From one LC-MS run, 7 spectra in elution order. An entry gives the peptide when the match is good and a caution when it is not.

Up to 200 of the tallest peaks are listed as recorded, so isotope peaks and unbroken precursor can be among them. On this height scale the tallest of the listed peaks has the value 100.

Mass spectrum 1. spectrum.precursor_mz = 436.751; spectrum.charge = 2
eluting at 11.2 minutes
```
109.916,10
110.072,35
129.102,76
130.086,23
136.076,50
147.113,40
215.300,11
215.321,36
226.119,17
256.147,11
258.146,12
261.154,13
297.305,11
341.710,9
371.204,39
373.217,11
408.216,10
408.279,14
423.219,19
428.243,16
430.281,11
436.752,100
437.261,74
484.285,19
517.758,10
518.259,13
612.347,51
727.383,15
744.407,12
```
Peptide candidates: no reliable match
Measured neutral mass: 871.487 Da

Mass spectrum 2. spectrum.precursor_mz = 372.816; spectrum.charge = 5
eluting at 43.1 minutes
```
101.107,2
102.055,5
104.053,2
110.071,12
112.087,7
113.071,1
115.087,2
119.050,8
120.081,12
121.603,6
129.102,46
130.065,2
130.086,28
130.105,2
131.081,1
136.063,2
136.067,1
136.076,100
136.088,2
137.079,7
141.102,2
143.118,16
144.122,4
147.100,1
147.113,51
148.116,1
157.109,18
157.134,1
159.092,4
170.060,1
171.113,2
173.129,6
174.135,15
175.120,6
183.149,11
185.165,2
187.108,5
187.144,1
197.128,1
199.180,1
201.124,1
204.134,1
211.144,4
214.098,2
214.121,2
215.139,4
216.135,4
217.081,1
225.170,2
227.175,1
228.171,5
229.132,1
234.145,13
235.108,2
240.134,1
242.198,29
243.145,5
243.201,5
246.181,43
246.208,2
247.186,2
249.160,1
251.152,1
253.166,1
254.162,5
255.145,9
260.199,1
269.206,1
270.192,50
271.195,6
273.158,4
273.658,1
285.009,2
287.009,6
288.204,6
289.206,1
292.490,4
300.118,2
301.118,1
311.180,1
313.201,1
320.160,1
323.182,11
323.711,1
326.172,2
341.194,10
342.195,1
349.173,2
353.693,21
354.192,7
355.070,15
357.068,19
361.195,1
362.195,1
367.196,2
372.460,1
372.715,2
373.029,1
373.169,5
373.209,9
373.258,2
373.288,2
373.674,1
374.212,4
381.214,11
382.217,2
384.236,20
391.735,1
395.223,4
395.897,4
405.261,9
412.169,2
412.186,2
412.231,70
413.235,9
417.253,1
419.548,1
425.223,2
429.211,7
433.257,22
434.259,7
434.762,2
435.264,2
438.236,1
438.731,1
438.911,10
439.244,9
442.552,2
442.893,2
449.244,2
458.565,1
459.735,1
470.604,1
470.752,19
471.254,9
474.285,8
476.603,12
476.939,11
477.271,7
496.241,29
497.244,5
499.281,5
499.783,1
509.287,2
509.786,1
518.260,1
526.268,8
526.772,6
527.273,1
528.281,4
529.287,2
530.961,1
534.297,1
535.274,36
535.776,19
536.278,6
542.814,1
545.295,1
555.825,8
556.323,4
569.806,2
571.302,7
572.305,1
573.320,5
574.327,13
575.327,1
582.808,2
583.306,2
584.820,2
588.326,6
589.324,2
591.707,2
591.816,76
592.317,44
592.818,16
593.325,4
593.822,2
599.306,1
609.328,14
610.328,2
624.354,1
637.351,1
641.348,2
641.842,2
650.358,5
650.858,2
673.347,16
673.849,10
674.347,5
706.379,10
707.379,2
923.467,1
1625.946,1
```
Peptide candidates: no reliable match
Measured neutral mass: 1859.044 Da
Several fragments fit a peptide of similar m/z: RPSAPIDFSK (3+), giving y1 147.113, y2 234.145, b2 254.162, b3 341.194, y3 381.214, b4 412.231, y4 496.241, b5 509.287, y5 609.328, y6 706.379

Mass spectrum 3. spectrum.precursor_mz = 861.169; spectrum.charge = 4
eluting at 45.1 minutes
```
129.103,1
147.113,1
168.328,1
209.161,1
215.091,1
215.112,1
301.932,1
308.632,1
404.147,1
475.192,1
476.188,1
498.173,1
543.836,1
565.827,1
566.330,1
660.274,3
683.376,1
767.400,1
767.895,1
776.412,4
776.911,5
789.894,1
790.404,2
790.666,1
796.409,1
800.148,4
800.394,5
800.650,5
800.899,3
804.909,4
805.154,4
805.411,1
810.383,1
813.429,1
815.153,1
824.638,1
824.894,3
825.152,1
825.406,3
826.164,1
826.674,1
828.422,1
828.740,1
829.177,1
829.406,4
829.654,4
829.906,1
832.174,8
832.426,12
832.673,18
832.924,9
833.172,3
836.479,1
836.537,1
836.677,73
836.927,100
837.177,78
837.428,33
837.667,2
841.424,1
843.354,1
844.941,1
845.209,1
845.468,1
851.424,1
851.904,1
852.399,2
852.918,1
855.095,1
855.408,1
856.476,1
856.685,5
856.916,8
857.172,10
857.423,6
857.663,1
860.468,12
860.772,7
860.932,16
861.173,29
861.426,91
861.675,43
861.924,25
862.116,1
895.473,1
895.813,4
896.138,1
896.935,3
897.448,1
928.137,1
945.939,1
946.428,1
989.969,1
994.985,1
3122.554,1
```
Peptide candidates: unassigned
Measured neutral mass: 3440.647 Da

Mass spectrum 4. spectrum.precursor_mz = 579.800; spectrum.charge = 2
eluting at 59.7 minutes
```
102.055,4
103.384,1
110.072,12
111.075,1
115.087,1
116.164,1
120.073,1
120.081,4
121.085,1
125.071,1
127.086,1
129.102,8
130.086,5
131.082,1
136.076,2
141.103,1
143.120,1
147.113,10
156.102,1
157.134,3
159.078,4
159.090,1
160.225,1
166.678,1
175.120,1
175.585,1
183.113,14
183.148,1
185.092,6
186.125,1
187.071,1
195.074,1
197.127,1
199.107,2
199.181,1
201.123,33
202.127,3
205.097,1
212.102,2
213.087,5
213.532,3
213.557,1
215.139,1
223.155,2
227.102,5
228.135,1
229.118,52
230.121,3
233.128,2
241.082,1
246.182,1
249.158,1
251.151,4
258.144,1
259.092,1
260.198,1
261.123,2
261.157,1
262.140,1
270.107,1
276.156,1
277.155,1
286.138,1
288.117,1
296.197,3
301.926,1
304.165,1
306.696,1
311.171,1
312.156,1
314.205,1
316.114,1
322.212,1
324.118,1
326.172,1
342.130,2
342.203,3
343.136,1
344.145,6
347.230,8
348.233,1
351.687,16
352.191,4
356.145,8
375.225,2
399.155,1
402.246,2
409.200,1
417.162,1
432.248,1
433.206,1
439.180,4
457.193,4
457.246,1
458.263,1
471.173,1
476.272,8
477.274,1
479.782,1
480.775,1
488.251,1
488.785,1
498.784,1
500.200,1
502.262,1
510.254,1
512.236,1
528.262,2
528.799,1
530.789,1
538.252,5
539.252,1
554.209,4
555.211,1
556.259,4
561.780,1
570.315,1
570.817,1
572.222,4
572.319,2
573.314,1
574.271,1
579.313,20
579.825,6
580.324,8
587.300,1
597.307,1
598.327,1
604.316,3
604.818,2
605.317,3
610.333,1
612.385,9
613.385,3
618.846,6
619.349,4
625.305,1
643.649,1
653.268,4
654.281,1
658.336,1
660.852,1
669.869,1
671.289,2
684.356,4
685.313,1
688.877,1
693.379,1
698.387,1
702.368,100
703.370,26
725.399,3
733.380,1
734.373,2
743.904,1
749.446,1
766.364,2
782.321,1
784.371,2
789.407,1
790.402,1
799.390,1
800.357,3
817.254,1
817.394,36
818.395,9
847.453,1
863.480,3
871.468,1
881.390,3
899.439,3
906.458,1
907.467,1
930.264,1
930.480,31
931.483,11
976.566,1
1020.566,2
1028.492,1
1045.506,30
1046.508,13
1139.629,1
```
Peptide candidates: {"IDIDPEETVK": 0.95}
Elemental formula: C50H83N11O20
Monoisotopic mass: 1157.5816 Da
Bond coverage: 8 of 9
Measured neutral mass: 1157.585 Da
Matched peaks:
147.113	y1
246.182	y2
347.230	y3
476.272	y4
702.368	y6
351.687	y6(2+)
817.394	y7
409.200	y7(2+)
930.480	y8
1045.506	y9
229.118	b2
342.203	b3
129.102	y1-H2O
130.086	y1-NH3
458.263	y4-H2O
587.300	y5-H2O
684.356	y6-H2O
799.390	y7-H2O
201.123	a2
314.205	a3
199.107	internal-PE-CO
227.102	internal-PE
241.082	internal-EE-H2O
259.092	internal-EE
326.172	internal-IDP
344.145	internal-DID
356.145	internal-PEE
457.193	internal-PEET
471.173	internal-DPEE
556.259	internal-PEETV
102.055	imm E
202.127	a2+i
230.121	b2+i
348.233	y3+i
352.191	y6(2+)+i
477.274	y4+i
703.370	y6+i
818.395	y7+i
931.483	y8+i
1046.508	y9+i
Apparently also in the isolation window: DPEGTPYINHPIGVAR (3+), giving y1 175.120, b2 213.087, b3 342.130, y4 402.246, b5 500.200, y6 612.385, y7 749.446, y8 863.480, y9 976.566, y10 1139.629

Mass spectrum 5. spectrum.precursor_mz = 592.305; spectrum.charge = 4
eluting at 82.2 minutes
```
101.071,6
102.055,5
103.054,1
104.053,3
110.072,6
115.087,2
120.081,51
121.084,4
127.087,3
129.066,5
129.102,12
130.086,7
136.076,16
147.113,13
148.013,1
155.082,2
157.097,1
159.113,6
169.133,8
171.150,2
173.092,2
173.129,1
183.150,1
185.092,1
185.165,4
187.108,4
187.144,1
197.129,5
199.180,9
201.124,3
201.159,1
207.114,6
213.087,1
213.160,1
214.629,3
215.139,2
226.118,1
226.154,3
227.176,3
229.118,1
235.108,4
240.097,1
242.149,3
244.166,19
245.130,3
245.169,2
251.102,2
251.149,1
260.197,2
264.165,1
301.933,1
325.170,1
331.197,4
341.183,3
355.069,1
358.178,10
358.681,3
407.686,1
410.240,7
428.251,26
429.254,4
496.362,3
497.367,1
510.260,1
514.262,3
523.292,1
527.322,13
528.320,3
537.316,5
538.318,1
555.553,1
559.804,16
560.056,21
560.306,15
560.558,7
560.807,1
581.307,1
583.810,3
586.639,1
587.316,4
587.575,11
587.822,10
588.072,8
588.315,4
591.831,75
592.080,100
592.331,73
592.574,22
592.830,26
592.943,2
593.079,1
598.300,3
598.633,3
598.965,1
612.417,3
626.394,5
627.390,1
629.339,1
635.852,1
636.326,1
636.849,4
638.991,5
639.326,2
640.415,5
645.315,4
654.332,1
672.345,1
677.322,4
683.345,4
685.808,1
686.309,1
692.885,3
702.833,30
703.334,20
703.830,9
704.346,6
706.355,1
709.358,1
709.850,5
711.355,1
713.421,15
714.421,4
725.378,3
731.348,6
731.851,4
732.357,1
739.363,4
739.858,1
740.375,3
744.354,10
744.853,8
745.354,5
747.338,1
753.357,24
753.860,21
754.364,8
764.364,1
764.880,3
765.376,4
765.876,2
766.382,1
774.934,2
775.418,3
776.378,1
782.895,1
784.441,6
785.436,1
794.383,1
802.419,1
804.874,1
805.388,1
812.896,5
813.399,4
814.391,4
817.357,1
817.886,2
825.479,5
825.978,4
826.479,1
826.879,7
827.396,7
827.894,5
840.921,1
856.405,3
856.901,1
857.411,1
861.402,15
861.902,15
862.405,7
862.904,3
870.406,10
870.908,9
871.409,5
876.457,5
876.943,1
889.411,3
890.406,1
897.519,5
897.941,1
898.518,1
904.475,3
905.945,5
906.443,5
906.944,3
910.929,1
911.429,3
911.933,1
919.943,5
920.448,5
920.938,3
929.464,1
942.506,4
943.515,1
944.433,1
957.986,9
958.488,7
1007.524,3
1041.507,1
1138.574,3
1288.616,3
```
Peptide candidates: no reliable match
Measured neutral mass: 2365.191 Da

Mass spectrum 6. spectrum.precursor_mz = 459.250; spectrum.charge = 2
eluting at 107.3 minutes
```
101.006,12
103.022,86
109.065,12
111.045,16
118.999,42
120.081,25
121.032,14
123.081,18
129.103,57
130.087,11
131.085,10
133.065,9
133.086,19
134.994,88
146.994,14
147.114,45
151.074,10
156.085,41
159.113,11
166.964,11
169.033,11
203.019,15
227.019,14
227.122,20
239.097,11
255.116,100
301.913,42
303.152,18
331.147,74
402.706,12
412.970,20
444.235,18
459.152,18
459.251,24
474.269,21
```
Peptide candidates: none found
Measured neutral mass: 916.485 Da

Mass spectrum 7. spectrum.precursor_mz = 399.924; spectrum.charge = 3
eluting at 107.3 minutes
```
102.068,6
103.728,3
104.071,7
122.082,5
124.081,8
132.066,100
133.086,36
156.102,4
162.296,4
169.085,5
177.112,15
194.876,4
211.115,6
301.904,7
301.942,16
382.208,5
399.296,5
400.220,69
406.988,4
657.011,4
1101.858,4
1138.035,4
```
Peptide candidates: no confident match
Measured neutral mass: 1196.750 Da

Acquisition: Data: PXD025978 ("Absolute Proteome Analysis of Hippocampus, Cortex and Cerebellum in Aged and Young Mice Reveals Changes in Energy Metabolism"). Organism: Mus musculus. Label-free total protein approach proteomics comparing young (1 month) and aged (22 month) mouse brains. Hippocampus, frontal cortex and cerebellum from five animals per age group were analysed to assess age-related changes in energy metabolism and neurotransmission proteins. Sample details: strain: C57BL/10J; extract: SDS lysate, MED FASP LysC and trypsin digest. The digest was prepared with trypsin. MS instrument: Q Exactive HF | fragmentation: HCD.